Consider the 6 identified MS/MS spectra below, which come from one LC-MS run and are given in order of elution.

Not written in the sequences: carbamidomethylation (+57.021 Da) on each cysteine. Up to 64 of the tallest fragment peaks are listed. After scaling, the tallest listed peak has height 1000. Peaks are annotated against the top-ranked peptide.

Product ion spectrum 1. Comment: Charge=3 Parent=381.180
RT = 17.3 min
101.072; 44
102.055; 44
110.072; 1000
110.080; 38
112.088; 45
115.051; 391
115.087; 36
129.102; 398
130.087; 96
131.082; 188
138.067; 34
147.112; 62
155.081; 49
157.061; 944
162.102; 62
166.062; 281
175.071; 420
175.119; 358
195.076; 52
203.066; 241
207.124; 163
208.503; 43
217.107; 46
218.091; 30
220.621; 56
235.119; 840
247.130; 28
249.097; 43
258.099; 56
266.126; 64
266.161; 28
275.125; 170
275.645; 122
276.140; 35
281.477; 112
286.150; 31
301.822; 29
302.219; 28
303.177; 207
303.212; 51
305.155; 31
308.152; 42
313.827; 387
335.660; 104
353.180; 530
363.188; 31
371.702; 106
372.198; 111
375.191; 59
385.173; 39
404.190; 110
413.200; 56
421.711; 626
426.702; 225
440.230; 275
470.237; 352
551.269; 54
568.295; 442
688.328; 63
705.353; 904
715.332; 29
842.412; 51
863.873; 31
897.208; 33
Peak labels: [(175.119, "y1"), (303.177, "y2"), (220.621, "y3^2"), (568.295, "y4"), (705.353, "y5"), (353.180, "y5^2"), (842.412, "y6"), (421.711, "y6^2"), (281.477, "y6^3"), (470.237, "y7^2"), (313.827, "y7^3"), (203.066, "b2"), (286.150, "y2-NH3"), (551.269, "y4-NH3"), (276.140, "y4-NH3^2"), (688.328, "y5-NH3"), (413.200, "y6-NH3^2"), (175.071, "a2"), (207.124, "int(PH-CO)"), (235.119, "int(PH)"), (247.130, "int(HH-CO)"), (266.126, "int(HQ)"), (275.125, "int(HH)"), (101.072, "Q immonium"), (110.072, "H immonium"), (112.088, "R-NH3 immonium")]
Candidate: SDPHHQHQR
Match confidence: very high
Formula: C46H68N20O15
Calculated mass: 1140.5173 Da
Backbone bonds with an ion: 7 of 8
Protein match: Adenosylhomocysteinase 3 (AHCYL2, Q96HN2)

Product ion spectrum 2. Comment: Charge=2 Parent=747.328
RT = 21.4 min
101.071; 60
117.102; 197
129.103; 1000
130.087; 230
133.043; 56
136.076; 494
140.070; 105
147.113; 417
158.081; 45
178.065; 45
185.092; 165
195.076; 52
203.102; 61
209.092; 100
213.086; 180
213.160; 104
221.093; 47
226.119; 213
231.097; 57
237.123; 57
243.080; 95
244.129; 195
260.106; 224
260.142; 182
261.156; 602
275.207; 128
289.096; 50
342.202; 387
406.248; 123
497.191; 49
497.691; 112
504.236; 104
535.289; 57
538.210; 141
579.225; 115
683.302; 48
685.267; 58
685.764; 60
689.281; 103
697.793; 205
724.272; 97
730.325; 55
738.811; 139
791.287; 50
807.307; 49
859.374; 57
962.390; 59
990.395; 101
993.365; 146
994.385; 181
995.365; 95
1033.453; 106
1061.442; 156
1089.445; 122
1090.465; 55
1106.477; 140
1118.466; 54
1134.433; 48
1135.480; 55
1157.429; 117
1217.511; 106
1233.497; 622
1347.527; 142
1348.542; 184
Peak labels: [(147.113, "y1"), (261.156, "y2"), (504.236, "y5"), (1106.477, "y10"), (697.793, "y12^2"), (260.106, "b2"), (730.325, "b6"), (859.374, "b7"), (990.395, "b8"), (1061.442, "b9"), (1118.466, "b10"), (1233.497, "b11"), (1347.527, "b12"), (129.103, "y1-H2O"), (130.087, "y1-NH3"), (244.129, "y2-NH3"), (1089.445, "y10-NH3"), (1217.511, "y11-NH3"), (689.281, "y12-NH3^2"), (1033.453, "a9"), (1090.465, "a10"), (738.811, "precursor-NH3^2"), (101.071, "Q immonium"), (133.043, "C(cam) immonium"), (1348.542, "b12 isotope")]
Candidate: VCQGEREMAGDNK
Match confidence: very high
Formula: C57H96N20O23S2
Calculated mass: 1492.6399 Da
Backbone bonds with an ion: 10 of 12
Protein match: Stress-70 protein, mitochondrial (HSPA9, P38646)

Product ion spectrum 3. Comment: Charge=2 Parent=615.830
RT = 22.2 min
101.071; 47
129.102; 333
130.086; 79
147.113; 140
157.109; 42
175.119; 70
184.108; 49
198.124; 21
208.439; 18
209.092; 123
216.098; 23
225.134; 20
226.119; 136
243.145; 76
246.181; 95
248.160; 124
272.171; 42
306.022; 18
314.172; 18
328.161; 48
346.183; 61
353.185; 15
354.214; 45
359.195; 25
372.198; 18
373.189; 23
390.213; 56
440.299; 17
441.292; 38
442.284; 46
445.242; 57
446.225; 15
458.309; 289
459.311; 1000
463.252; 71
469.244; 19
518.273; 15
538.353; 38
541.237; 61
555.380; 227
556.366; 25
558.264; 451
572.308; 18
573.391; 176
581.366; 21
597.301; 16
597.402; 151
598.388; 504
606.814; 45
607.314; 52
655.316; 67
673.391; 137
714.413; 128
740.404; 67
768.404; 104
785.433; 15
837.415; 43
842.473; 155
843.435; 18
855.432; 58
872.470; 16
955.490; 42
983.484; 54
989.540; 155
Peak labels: [(147.113, "y1"), (248.160, "y2"), (463.252, "y4"), (673.391, "y6"), (558.264, "b5"), (655.316, "b6"), (328.161, "b6^2"), (768.404, "b7"), (855.432, "b8"), (983.484, "b9"), (129.102, "y1-H2O"), (130.086, "y1-NH3"), (359.195, "y3-NH3"), (445.242, "y4-H2O"), (446.225, "y4-NH3"), (541.237, "b5-NH3"), (837.415, "b8-H2O"), (740.404, "a7"), (955.490, "a9"), (606.814, "precursor-H2O^2"), (607.314, "precursor-NH3^2"), (101.071, "Q immonium")]
Candidate: RQGTDPISQTK
Match confidence: high
Formula: C50H87N17O19
Calculated mass: 1229.6364 Da
Backbone bonds with an ion: 6 of 10
Protein match: Kinesin light chain 4 (KLC4, Q9NSK0)

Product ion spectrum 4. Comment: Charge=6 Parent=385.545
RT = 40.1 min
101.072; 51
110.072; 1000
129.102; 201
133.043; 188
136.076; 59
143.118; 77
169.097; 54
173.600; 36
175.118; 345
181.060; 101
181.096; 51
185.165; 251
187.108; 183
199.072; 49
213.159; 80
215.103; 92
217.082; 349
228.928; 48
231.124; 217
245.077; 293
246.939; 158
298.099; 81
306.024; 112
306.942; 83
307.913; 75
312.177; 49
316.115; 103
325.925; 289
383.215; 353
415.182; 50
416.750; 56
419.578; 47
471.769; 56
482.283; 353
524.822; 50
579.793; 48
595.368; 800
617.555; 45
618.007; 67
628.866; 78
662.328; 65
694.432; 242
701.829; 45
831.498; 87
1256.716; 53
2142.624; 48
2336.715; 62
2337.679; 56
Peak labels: [(175.118, "y1"), (312.177, "y2"), (383.215, "y3"), (482.283, "y4"), (595.368, "y5"), (694.432, "y6"), (831.498, "y7"), (1256.716, "y11"), (628.866, "y11^2"), (419.578, "y11^3"), (618.007, "y16^3"), (213.159, "b2"), (471.769, "y8-NH3^2"), (185.165, "a2"), (187.108, "int(VD-CO)"), (215.103, "int(VD)"), (217.082, "int(DE-CO)"), (245.077, "int(DE)"), (316.115, "int(DEA)"), (415.182, "int(VDEA)"), (101.072, "Q immonium"), (110.072, "H immonium"), (133.043, "C(cam) immonium")]
Candidate: IVDEAVKHCPTVQHVLVAHR
Match confidence: very high
Formula: C101H166N32O28S
Calculated mass: 2307.2270 Da
Backbone bonds with an ion: 10 of 19
Protein match: Acetyl-coenzyme A synthetase 2-like, mitochondrial (ACSS1, Q9NUB1)

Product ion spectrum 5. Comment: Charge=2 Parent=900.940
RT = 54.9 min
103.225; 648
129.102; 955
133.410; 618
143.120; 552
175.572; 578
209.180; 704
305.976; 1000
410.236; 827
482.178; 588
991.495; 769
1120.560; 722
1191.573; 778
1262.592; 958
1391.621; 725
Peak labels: [(991.495, "y8"), (1191.573, "y10"), (1262.592, "y11"), (1391.621, "y12"), (410.236, "b4")]
Candidate: [-17.0265]-QGKLEAAETLEECALR
Match confidence: high
Formula: C75H125N21O28S
Calculated mass: 1799.8724 Da
Backbone bonds with an ion: 4 of 15
Protein match: Kinesin light chain 4 (KLC4, Q9NSK0)

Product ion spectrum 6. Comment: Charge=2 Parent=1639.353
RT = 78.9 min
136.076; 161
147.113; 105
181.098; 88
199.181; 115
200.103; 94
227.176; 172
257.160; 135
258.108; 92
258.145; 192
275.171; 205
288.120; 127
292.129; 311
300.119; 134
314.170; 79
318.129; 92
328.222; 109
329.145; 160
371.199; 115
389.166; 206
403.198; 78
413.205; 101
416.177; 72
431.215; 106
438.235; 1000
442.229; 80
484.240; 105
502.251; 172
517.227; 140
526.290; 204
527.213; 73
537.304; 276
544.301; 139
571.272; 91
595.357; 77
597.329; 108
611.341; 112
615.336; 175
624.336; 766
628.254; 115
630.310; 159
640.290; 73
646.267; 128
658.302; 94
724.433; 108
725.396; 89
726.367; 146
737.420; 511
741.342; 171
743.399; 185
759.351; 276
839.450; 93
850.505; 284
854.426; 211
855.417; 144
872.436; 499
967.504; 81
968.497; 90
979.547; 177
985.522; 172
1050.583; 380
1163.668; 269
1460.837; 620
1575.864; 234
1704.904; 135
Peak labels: [(147.113, "y1"), (275.171, "y2"), (438.235, "y3"), (537.304, "y4"), (624.336, "y5"), (737.420, "y6"), (850.505, "y7"), (979.547, "y8"), (1050.583, "y9"), (1163.668, "y10"), (1460.837, "y13"), (1575.864, "y14"), (1704.904, "y15"), (227.176, "b2"), (328.222, "b3"), (544.301, "b5"), (615.336, "b6"), (743.399, "b7"), (872.436, "b8"), (985.522, "b9"), (257.160, "y2-H2O"), (258.145, "y2-NH3"), (526.290, "b5-H2O"), (597.329, "b6-H2O"), (726.367, "b7-NH3"), (854.426, "b8-H2O"), (855.417, "b8-NH3"), (967.504, "b9-H2O"), (968.497, "b9-NH3"), (199.181, "a2"), (200.103, "int(AQ)"), (258.108, "int(QE)"), (288.120, "int(SEA)"), (292.129, "int(YQ)"), (300.119, "int(DPS)"), (314.170, "int(IAE)"), (318.129, "int(TSE)"), (329.145, "int(EAQ)"), (389.166, "int(TSEA)"), (413.205, "int(DPSI)"), (416.177, "int(SEAQ)"), (431.215, "int(ITSE)"), (442.229, "int(AQEL)"), (611.341, "int(PSIIAE)"), (136.076, "Y immonium")]
Candidate: IITSEAQELGDTTTLEDPSIIAEILSVYQK
Match confidence: very high
Formula: C144H237N33O53
Calculated mass: 3276.6864 Da
Backbone bonds with an ion: 20 of 29
Protein match: Acetyl-coenzyme A synthetase 2-like, mitochondrial (ACSS1, Q9NUB1)

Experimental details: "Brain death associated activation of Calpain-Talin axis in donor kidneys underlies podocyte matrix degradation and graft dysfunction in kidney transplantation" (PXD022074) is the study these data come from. The sample was prepared from Homo sapiens. Sample conditions: run type: fraction series; material: kidney cortex biopsy, pooled; fraction: gel slice 10. Protein cleavage by trypsin. Instrument used: Q Exactive HF.